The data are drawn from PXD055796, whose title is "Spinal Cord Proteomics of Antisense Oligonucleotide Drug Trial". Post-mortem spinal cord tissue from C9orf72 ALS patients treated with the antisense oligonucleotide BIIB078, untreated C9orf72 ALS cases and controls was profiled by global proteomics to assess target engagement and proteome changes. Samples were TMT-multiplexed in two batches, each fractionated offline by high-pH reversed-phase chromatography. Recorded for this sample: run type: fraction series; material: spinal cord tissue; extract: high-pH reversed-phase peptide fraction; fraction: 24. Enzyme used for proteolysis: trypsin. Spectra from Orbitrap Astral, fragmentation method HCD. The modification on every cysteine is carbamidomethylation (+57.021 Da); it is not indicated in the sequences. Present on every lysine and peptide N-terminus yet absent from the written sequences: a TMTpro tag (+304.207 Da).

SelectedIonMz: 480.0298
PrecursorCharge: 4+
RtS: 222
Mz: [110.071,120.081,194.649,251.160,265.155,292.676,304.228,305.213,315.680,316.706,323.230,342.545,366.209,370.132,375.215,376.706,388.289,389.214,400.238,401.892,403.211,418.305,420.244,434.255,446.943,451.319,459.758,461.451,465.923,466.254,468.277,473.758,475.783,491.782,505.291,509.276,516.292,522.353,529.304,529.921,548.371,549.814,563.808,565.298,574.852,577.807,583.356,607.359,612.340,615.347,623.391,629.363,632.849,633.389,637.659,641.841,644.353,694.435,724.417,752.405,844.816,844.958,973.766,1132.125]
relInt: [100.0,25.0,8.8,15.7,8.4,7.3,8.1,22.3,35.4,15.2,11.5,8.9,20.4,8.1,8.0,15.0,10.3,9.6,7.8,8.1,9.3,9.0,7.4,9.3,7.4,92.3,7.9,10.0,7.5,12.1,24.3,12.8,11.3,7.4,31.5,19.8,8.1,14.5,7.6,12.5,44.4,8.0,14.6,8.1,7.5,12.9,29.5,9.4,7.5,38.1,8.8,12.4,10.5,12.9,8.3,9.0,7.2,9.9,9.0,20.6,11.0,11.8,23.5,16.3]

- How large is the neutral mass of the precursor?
  That works out to 1916.090 Da: (m/z − 1.00728) × 4.

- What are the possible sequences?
  YFHPPAHLQAK, probability 0.99

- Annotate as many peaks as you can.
  y1	451.32
y2	522.35
y8 2+	583.36
b1	468.28
b2	615.35
b3	752.41
b3 2+	376.71
b5 2+	473.76
b6 2+	509.28
b7 2+	577.81
b9 3+	465.92
y3-NH3	633.39
int. HPPA	403.21
int. PPAHL	516.29
int. PPAHLQ	644.35
imm. H	110.07
imm. F	120.08
whole tag	305.21
b9 3+ 13C	466.25

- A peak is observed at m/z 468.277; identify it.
  The peak at m/z 468.277 belongs to b1, i.e. the first residue (Y), charge 1+.